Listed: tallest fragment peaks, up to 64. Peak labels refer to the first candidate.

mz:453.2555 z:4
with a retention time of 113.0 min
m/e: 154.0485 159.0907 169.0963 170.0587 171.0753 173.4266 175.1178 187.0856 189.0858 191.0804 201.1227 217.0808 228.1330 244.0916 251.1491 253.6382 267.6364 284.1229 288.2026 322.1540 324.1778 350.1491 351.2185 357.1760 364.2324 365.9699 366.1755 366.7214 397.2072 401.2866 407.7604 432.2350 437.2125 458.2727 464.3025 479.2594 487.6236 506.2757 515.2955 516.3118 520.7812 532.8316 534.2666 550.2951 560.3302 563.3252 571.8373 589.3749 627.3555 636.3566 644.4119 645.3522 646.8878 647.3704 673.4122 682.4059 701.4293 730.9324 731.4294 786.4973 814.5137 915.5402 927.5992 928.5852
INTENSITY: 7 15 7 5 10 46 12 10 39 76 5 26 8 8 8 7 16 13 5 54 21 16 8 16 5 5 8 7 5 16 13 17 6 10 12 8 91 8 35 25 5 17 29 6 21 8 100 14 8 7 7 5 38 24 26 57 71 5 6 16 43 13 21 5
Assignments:
  487.6236 y13³⁺
  701.4293 y6
  682.4059 y12²⁺
  322.1540 a2
  814.5137 y7
  646.8878 y11²⁺
  534.2666 internal PADLH
  516.3118 y4
  927.5992 y8
  532.8316 y9²⁺
  432.2350 b11³⁺
  350.1491 b2
  401.2866 y3
  159.0907 imm(W)
  589.3749 y10²⁺
  407.7604 y7²⁺
  284.1229 internal PAD
  175.1178 y1
  464.3025 y8²⁺
  351.2185 y6²⁺
  366.1755 internal DLH
  251.1491 internal LH
  479.2594 internal DLHL
  169.0963 internal PA
  644.4119 y5
  437.2125 internal ADLH
  731.4294 y13²⁺+i
  365.9699 y13⁴⁺
  397.2072 internal PADL
  364.2324 internal LHL
  288.2026 y2
  730.9324 y13²⁺
Interpretation: YWPADLHLIGKDIIR - firm, 99%
Elemental formula: C86H132N22O21 | Calculated monoisotopic mass: 1808.9937 Da | Explained intensity: 52% | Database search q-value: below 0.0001 | Measured neutral mass: 1808.993 Da

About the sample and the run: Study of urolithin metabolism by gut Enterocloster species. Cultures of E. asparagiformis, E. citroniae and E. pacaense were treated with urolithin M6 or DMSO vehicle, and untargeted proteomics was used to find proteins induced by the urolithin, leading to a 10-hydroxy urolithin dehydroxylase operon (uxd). Conditions of this sample: material: cell lysate; treatment: vehicle (DMSO); time: 4 h. The proteins were cleaved with trypsin. The instrument used was Orbitrap Fusion.